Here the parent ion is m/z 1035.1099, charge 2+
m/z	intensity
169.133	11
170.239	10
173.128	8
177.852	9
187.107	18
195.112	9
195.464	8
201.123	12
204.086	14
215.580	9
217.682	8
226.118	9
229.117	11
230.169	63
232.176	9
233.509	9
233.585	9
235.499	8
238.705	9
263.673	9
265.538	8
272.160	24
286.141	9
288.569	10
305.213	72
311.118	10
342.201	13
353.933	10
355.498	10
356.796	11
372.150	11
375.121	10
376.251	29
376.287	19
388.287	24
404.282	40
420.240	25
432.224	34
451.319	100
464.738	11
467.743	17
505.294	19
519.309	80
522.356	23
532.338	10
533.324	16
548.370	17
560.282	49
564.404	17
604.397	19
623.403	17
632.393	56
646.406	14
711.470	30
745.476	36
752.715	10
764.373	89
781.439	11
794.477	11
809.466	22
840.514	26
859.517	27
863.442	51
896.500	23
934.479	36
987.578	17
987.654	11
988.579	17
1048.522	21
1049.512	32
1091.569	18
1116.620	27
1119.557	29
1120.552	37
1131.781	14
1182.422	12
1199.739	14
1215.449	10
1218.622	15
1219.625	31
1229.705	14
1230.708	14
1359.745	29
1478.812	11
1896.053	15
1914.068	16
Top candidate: [TMTpro]-VDLLNQEIEFLK[TMTpro], 99%
Modified residues: a TMTpro tag on the N-terminus and a TMTpro tag on K12; Molecular formula: C83[13C]14H159N17[15N]4O27; Intensity explained: 34%; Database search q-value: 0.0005; Measured neutral mass: 2068.205 Da; Residues the ladder does not order: none
Fragment matches: {"cleaved tag": 305.213, "internal DLL": 342.201, "internal NQE": 372.150, "a1": 376.287, "b1": 404.282, "y1": 451.319, "b2": 519.309, "y2": 564.404, "a3": 604.397, "b3": 632.393, "y3": 711.470, "b4": 745.476, "y4": 840.514, "b5": 859.517, "b6": 987.578, "b6 iso1": 988.579, "b7": 1116.620, "b8": 1229.705, "b8 iso1": 1230.708}

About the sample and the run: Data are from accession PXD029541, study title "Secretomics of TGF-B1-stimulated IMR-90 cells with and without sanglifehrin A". Sampled organism(s): Homo sapiens. Recorded for this sample: strain: IMR-90; material: lung fibroblast culture supernatant (secretome); method: TMT multiplexed, Orbitrap Fusion Lumos; extract: tryptic peptides. Digestion: trypsin.